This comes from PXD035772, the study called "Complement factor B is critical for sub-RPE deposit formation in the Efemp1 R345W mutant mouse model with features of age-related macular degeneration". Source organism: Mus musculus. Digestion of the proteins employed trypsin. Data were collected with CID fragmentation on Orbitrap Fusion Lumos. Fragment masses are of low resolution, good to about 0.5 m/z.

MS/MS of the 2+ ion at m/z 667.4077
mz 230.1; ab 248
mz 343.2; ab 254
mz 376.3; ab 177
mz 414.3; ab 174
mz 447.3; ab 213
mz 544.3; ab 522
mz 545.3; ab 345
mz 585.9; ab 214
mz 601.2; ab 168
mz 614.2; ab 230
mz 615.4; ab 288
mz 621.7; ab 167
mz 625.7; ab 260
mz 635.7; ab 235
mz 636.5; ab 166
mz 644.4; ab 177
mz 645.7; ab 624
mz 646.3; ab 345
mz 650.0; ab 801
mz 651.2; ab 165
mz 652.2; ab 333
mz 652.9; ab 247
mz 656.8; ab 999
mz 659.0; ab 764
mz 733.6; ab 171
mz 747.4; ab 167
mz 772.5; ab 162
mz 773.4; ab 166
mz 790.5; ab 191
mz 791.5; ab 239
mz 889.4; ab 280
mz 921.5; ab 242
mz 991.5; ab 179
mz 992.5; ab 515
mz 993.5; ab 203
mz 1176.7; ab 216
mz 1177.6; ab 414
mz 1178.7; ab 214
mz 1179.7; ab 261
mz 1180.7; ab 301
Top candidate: (tmt)-IASSTTPAK(tmt)
Match confidence: firm, 99%
Modified residues: a TMT 6/10/11-plex tag on the N-terminus and a TMT 6/10/11-plex tag on K9
Elemental formula: C53[13C]8H106N12[15N]2O18
Monoisotopic mass: 1332.8019 Da
Precursor mass error: -0.8 ppm
Cleavages seen: 6 of 8
From protein: E3 ubiquitin-protein ligase RBBP6 (Rbbp6, P97868)
Protein positions: 1200-1208
Protein's organism: Mus musculus
Ions assigned: [(376.3, "y1"), (447.3, "y2"), (544.3, "y3"), (645.7, "y4"), (991.5, "y8"), (343.2, "b1"), (414.3, "b2"), (790.5, "b6"), (772.5, "b6-H2O")]